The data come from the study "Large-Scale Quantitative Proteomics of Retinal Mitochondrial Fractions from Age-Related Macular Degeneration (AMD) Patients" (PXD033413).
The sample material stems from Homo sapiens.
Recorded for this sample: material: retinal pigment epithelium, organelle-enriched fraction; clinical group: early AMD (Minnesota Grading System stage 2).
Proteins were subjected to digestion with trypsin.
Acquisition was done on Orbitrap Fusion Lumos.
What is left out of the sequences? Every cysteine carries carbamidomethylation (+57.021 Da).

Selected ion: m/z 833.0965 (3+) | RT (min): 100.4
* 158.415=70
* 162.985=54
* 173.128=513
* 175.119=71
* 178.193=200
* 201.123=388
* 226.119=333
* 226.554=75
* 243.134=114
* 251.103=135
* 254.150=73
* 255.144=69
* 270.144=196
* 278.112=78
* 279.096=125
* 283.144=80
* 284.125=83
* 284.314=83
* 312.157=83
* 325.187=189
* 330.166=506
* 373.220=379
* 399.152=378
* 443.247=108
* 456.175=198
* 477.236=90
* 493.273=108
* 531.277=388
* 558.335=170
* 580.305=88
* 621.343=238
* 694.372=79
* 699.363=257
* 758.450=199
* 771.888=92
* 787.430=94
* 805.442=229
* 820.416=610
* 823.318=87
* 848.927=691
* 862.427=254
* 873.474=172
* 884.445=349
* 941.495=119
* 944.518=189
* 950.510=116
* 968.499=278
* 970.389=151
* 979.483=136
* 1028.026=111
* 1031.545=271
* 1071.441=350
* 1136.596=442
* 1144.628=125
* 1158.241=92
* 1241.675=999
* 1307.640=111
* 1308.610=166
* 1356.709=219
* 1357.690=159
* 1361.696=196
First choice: SLELSSLAGPGEDPLSADSLGKPTR
Estimated confidence: 99%
Not ruled out: none in contention
Precursor error: -1.2 ppm
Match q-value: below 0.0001
Source protein: Phosphatidylinositol-3,5-bisphosphate 3-phosphatase MTMR3 (MTMR3, Q13615)
Species: Homo sapiens
Neutral mass: 2496.268 Da
Residues whose order the peaks leave open: S1-L2, S5-L7, G11-E12, S19-L20, G21-K22, P23-T24
Labelled peaks:
a2	173.13
y1	175.12
b2	201.12
int. AGP	226.12
int. LE	243.13
int. PGE	284.13
b3-18	312.16
b3	330.17
y3	373.22
int. PGED	399.15
b4	443.25
y5	558.34
y12^2	621.34
y7	758.45
y15^2	771.89
y16^2	820.42
y17^2	848.93
y8	873.47
y18^2	884.45
y9	944.52
y21^2	1028.03
y10	1031.55
y11	1144.63
y12	1241.68
y13	1356.71